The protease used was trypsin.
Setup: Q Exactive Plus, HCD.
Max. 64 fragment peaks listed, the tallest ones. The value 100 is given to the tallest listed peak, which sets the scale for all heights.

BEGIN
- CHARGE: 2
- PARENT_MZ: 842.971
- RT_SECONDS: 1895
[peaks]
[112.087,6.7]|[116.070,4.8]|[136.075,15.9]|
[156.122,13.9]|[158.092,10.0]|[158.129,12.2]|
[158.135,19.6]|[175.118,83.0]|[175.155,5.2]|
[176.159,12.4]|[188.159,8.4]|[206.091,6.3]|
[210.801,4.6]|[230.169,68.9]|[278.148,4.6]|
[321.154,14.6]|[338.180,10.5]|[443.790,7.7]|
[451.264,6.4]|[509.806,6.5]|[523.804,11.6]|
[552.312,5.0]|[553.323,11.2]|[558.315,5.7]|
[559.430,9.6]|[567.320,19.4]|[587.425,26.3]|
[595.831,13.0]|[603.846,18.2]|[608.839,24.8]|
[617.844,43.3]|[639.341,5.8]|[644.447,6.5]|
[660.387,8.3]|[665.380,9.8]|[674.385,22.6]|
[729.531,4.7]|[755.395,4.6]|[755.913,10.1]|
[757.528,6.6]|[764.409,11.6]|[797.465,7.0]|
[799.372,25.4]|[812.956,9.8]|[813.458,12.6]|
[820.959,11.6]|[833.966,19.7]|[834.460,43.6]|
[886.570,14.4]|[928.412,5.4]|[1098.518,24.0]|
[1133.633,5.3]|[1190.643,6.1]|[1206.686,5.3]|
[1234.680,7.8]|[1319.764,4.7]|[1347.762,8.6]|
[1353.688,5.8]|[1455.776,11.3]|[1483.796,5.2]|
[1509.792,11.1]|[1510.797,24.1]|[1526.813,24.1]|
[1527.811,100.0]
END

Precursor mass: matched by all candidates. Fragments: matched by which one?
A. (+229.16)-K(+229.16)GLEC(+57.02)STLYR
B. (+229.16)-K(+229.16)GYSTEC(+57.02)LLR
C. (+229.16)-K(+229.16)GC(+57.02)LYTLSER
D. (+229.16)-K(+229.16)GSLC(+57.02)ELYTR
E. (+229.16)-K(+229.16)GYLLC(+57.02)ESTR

A fits best. Matched b and y ion counts: 20 for A, 5 for B, 5 for C, 8 for D and 5 for E.

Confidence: near certain
Assignments:
imm(R-NH3) 112.09
imm(Y) 136.08
y1-NH3 158.09
y1 175.12
tag ion 230.17
y2-NH3 321.15
y2 338.18
y3 451.26
b5 2+ 523.80
y4 552.31
b6-H2O 2+ 558.32
a1 559.43
b6 2+ 567.32
b1 587.43
b7-H2O 2+ 608.84
b7 2+ 617.84
y5 639.34
b2 644.45
b8-H2O 2+ 665.38
b8 2+ 674.39
a3 729.53
b9 2+ 755.91
b3 757.53
y6 799.37
precursor-H2O 2+ 833.97
precursor-NH3 2+ 834.46
b4 886.57
y7 928.41
y9 1098.52
b6 1133.63
a7 1206.69
b7 1234.68
a8 1319.76
b8 1347.76